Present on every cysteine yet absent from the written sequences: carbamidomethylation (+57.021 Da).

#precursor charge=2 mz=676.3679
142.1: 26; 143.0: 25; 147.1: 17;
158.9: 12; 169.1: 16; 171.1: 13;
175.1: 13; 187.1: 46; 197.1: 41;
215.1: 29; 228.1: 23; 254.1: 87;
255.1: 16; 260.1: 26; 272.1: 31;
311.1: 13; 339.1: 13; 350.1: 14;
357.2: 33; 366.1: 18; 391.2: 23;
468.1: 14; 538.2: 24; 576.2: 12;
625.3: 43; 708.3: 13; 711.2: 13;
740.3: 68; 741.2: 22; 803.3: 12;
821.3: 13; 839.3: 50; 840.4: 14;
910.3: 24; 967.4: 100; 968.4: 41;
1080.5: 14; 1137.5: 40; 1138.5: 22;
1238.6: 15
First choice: LTGLGAVDSFMLK 99%
Mods: none
Calculated mass: 1350.7217 Da
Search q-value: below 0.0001
Protein match: Nitrogenase iron-molybdenum cofactor biosynthesis protein NifE (nifEN, Q9KJL7)
Residues: 745-757
Organism: Trichodesmium erythraeum
Measured neutral mass: 1350.721 Da
Order taken from the database: none
Fragment ions:
- 147.1: y1
- 260.1: y2
- 391.2: y3
- 538.2: y4
- 625.3: y5
- 740.3: y6
- 839.3: y7
- 910.3: y8
- 967.4: y9
- 1080.5: y10
- 1137.5: y11
- 1238.6: y12
- 215.1: b2
- 272.1: b3
- 821.3: y7-18
- 197.1: b2-18
- 254.1: b3-18
- 187.1: a2
- 357.2: a4
- 741.2: y6 isotope
- 840.4: y7 isotope
- 968.4: y9 isotope
- 1138.5: y11 isotope

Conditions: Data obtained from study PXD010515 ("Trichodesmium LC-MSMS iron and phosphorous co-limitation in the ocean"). This one is from Trichodesmium erythraeum IMS101. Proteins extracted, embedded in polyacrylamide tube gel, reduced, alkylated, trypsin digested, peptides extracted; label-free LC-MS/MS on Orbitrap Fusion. Experimental condition: strain: IMS101. The protease used was trypsin. The measurements were made on Orbitrap Fusion. Fragment tolerance: 0.5 m/z.